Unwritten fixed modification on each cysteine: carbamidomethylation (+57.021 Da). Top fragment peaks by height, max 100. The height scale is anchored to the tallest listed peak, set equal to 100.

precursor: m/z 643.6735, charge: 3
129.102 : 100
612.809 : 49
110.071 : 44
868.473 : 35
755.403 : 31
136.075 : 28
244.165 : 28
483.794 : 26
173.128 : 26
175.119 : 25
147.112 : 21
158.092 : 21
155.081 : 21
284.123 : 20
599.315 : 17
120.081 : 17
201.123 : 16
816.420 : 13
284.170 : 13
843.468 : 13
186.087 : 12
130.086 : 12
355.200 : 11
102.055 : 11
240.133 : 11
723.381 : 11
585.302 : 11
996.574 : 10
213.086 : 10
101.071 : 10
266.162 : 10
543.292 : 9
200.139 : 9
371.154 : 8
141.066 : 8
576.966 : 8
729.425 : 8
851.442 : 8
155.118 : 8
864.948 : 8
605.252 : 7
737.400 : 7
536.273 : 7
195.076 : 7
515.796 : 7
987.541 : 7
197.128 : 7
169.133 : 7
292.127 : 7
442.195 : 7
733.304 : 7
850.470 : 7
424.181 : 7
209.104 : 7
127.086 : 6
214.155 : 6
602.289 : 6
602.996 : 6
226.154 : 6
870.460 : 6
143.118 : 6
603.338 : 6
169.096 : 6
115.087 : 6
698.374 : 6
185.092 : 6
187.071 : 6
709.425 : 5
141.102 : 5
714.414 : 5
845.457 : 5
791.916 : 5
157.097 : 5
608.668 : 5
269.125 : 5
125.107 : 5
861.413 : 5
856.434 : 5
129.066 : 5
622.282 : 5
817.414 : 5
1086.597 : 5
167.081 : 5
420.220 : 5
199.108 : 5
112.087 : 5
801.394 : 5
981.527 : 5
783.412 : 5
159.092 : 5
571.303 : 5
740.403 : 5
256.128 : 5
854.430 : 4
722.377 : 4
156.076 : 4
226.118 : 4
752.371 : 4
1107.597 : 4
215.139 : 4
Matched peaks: y1 147.11; y2 284.17; y5 585.30; y6 698.37; y7 755.40; y8 868.47; y9 996.57; y15^2 816.42; y16^2 864.95; y16^3 576.97; b2 201.12; b4 355.20; b14^2 723.38; y1-H2O 129.10; y1-NH3 130.09; y2-H2O 266.16; y7-H2O 737.40; y8-H2O 850.47; y10-NH3 1107.60; y16-NH3^2 856.43; a2 173.13; internal PGE 284.12; internal SPGE 371.15; internal YQK 420.22; internal PGESA 442.20; internal PGESAY 605.25; Imm-Q 101.07; Imm-E 102.06; Imm-H 110.07; Imm-Y 136.08
Suggested sequence: LSPGESAYQKLGLTEAHK
Confidence in the match: confident, 99%
Molecular formula: C85H137N23O28
Error: -0.9 ppm
Matched intensity: 46%
Protein's organism: Homo sapiens
Observed mass: 1927.999 Da

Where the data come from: The biological source of the sample is Homo sapiens. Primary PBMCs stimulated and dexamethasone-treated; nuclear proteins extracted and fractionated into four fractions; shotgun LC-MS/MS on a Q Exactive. Peptides were produced with trypsin as the protease. Fragmentation technique: HCD.